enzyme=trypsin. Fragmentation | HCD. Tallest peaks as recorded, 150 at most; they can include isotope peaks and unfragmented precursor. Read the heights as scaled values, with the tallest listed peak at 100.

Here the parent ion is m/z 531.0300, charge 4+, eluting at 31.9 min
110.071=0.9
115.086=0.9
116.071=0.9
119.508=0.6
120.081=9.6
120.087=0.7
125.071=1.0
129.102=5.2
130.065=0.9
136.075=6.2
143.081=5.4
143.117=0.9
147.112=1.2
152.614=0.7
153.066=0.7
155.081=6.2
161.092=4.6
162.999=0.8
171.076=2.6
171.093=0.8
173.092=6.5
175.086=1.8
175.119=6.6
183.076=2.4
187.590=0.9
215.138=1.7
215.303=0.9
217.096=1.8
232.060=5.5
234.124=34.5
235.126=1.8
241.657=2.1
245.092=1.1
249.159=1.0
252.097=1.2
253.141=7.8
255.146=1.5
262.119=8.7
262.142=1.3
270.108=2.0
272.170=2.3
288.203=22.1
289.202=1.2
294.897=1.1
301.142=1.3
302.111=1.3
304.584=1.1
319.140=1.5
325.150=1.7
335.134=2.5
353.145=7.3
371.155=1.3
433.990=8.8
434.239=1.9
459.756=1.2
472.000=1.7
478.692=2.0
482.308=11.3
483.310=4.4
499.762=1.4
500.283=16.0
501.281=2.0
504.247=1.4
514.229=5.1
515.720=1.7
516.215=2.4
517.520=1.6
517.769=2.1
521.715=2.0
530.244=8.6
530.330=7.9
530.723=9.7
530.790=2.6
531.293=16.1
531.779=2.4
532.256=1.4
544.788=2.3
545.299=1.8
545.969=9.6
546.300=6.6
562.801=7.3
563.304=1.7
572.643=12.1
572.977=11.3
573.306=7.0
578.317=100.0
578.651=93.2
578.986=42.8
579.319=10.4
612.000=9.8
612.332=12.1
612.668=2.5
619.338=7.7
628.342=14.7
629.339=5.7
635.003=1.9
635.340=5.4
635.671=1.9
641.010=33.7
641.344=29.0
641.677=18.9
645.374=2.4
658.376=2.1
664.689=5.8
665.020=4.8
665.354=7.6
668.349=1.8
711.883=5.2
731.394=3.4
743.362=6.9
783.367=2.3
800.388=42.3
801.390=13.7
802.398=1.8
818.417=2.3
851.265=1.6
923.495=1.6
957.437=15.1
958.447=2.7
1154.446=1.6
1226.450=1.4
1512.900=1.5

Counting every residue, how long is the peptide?
19 residues.

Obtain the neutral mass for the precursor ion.
2120.091 Da, from (m/z − 1.00728) × 4.

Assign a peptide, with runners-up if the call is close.
EASTPGRNALGRHEYPLPR
Estimated probability: 99%

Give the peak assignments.
imm(H) at 110.07, imm(Y) at 136.08, internal-PG at 155.08, a_2 at 173.09, y_1 at 175.12, b_2-H2O at 183.08, y_4(2+) at 241.66, y_2-NH3 at 255.15, b_3-H2O at 270.11, y_2 at 272.17, b_4-H2O at 371.16, y_4 at 482.31, y_4 isotope at 483.31, y_14(3+) at 545.97, y_14(3+) isotope at 546.30, y_9(2+) at 562.80, y_9(2+) isotope at 563.30, y_15(3+) at 578.32, y_15(3+) isotope at 578.65, y_15(3+) 2nd isotope at 578.99, y_15(3+) 3rd isotope at 579.32, y_16(3+) at 612.00, y_16(3+) isotope at 612.33, y_16(3+) 2nd isotope at 612.67, y_10(2+) at 619.34, y_5-NH3 at 628.34, y_5-NH3 isotope at 629.34, y_17(3+) at 641.01, y_17(3+) isotope at 641.34, y_17(3+) 2nd isotope at 641.68, y_5 at 645.37, y_18(3+) at 664.69, y_18(3+) isotope at 665.02, y_18(3+) 2nd isotope at 665.35, y_12(2+) at 711.88